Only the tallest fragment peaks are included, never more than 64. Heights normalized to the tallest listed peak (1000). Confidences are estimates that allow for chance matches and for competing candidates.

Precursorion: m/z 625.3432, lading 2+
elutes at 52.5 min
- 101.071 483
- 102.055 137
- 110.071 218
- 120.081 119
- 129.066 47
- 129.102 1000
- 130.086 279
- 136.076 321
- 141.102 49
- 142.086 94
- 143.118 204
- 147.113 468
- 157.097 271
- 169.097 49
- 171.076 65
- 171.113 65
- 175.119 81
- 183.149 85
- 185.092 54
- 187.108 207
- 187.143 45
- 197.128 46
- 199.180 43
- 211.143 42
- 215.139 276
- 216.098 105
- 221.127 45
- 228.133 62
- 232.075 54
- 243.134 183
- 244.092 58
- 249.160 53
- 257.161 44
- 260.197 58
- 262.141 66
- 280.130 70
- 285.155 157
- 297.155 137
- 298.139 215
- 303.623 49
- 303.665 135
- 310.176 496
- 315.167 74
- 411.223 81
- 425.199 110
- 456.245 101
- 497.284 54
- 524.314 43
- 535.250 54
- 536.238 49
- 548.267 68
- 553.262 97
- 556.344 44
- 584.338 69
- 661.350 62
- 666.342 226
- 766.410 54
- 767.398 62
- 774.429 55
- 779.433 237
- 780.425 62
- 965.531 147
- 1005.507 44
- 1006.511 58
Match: GVQK[Carboxymethyl]ILQDYK - 75%
Measured neutral mass: 1248.672 Da
Annotation:
* 147.113 = y1
* 310.176 = y2
* 425.199 = y3
* 553.262 = y4
* 666.342 = y5
* 779.433 = y6
* 965.531 = y7
* 157.097 = b2
* 285.155 = b3
* 584.338 = b5
* 130.086 = y1-NH3
* 535.250 = y4-H2O
* 536.238 = y4-NH3
* 129.102 = a2
* 257.161 = a3
* 556.344 = a5
* 216.098 = internal QD-CO
* 228.133 = internal VQ
* 244.092 = internal QD
* 315.167 = internal QK[Carboxymethyl]
* 101.071 = immonium Q
* 136.076 = immonium Y

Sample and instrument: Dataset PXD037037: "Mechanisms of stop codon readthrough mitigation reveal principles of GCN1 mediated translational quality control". The study's record names Caenorhabditis elegans and Homo sapiens. Cleaved with trypsin. The spectra come from Q Exactive HF, and fragmentation was by HCD.